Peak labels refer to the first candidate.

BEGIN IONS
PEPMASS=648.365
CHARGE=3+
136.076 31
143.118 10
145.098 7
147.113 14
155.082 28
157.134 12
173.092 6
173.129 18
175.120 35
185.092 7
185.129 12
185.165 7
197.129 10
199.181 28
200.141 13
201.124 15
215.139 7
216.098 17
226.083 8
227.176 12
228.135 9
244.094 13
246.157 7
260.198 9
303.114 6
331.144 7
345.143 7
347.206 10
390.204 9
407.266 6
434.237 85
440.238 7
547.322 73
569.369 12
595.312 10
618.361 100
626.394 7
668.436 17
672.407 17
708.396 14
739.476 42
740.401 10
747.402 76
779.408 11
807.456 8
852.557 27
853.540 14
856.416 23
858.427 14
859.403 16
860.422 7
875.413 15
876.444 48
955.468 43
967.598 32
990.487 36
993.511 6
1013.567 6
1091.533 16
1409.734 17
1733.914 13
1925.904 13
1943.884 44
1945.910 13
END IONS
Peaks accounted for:
145.098	int(TA-CO)
155.082	int(TA-H2O)
157.134	int(AI-CO)
173.092	int(TA)
173.129	int(IS-CO)
175.120	y1+
185.129	int(AI)
197.129	int(IT-H2O)
199.181	a2+
201.124	int(IS)
215.139	int(IT)
216.098	int(TN)
226.083	int(NE-H2O)
227.176	b2+
244.094	int(NE)
246.157	y2+
345.143	int(TNE)
347.206	y3+
434.237	y4+
547.322	y5+
569.369	b5+
618.361	y6+
668.436	b6+
739.476	b7+
747.402	y7+
852.557	b8+
858.427	y8-H2O+
876.444	y8+
990.487	y9+
1091.533	y10+
Best match: LIDKVVAITNEEAISTAR
ID confidence: 99%
Molecular formula: C84H147N23O29
Monoisotopic mass: 1942.0735 Da
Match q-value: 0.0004
Source protein: Cysteine synthase (cysK, A0A4V1VAV8)
Protein positions: 243-260

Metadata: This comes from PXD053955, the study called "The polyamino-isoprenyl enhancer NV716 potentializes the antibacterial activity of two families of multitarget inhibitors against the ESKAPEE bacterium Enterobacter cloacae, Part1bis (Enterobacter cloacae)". Species of origin: Enterobacter cloacae. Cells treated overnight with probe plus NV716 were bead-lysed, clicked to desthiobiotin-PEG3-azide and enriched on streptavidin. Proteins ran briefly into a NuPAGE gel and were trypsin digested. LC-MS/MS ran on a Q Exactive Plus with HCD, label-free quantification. Conditions of this sample: strain: ATCC 23355; material: cell lysate; extract: streptavidin enrichment of click-labelled proteins. The proteins had been digested by trypsin. MS instrument: Q Exactive Plus. The software merged each recognised isotope cluster into one peak at charge 1.